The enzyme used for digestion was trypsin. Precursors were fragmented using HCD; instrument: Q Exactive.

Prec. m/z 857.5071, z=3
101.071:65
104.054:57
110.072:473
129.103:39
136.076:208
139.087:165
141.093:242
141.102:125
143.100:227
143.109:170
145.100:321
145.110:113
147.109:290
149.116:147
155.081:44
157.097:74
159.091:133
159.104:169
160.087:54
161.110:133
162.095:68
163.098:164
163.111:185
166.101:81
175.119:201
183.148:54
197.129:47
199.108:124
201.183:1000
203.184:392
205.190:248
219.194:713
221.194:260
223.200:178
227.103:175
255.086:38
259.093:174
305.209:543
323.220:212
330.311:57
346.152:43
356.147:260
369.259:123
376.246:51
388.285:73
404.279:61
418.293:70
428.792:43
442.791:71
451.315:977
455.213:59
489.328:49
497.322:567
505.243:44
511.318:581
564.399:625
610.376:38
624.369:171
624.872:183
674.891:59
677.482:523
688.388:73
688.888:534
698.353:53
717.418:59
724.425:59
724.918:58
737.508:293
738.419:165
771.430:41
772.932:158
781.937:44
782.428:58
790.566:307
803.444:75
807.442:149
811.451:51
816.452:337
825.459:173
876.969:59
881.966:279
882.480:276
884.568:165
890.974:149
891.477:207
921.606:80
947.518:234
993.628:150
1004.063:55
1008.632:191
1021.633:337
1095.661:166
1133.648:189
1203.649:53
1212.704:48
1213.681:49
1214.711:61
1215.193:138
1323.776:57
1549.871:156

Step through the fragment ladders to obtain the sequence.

Charge 3+ and m/z 857.5071 put the neutral mass of the precursor at 2569.499 Da.

Reading from the C-terminal end, the y series starts at water plus a proton (19.018):
y1 451.315: +432.297 = K(+304.21)
y2 564.399: +113.084 = L/I
y3 677.482: +113.083 = L/I
y4 790.566: +113.084 = L/I
y5 921.606: +131.040 = M
y6 1008.632: +87.026 = S
y7 1095.661: +87.029 = S
y9 1323.776: +228.115 = possibly D + L/I, or E + V
y11 1549.871: +226.095 = possibly E + P
Final y -> MH+: 1020.64 = unidentified residues

b series, read from the N-terminus, starting from a proton (1.007):
b1 737.508: +736.501 = K(+304.21) with the terminal +304.21
b2 884.568: +147.060 = F
b3 1021.633: +137.065 = H

Sequence with mass gaps: (+304.21)-K(+304.21)FH[226.095 Da][228.115 Da]SSMLLLK(+304.21). Mass does not tell L from I, so L stands for either.

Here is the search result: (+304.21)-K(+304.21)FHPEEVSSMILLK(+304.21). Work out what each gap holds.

PE accounts for the 226.095 gap (calc. 226.095).
EV accounts for the 228.115 gap (calc. 228.111).
Peptide mass: 2569.507 Da (calculated).

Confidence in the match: 0.99
Fragment assignments: 104.054 (immonium M) | 110.072 (immonium H) | 199.108 (internal-PE-CO) | 227.103 (internal-PE) | 259.093 (internal-EE) | 305.209 (whole tag) | 369.259 (b1++) | 442.791 (b2++) | 451.315 (y1) | 455.213 (internal-PEEV) | 511.318 (b3++) | 564.399 (y2) | 624.369 (b5++) | 624.872 (b5++ isotope) | 677.482 (y3) | 688.888 (b6++) | 737.508 (b1) | 738.419 (b7++) | 772.932 (b8-H2O++) | 781.937 (b8++) | 790.566 (y4) | 816.452 (b9-H2O++) | 825.459 (b9++) | 881.966 (b10-H2O++) | 884.568 (b2) | 890.974 (b10++) | 891.477 (b10++ isotope) | 921.606 (y5) | 947.518 (b11++) | 1004.063 (b12++) | 1008.632 (y6) | 1021.633 (b3) | 1095.661 (y7) | 1323.776 (y9) | 1549.871 (y11)